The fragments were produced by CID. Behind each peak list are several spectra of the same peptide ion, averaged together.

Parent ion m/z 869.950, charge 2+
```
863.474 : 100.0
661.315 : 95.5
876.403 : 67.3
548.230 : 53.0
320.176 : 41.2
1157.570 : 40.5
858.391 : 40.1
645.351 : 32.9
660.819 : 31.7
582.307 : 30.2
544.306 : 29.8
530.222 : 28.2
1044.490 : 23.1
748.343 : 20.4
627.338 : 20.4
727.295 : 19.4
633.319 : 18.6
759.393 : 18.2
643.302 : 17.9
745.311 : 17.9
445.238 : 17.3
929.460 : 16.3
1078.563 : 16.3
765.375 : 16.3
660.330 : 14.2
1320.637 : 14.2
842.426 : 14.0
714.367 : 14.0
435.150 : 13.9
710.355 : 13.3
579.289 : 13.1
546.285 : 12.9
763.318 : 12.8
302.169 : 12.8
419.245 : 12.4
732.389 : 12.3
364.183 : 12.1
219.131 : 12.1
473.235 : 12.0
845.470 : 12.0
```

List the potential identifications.
LDSTMISQPAIYVTSL, very strong

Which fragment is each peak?
219.131 y2+ | 302.169 y3-H2O+ | 320.176 y3+ | 364.183 internal-YVT | 419.245 y4+ | 435.150 internal-DSTM | 445.238 internal-PAIY | 530.222 b5-H2O+ | 544.306 internal-PAIYV | 548.230 b5+ | 582.307 y5+ | 633.319 a6+ | 643.302 b6-H2O+ | 645.351 internal-PAIYVT | 661.315 b6+ | 748.343 b7+ | 845.470 y8-H2O+ | 858.391 b8-H2O+ | 863.474 y8+ | 876.403 b8+ | 1044.490 b10+ | 1078.563 y10+ | 1157.570 b11+ | 1320.637 b12+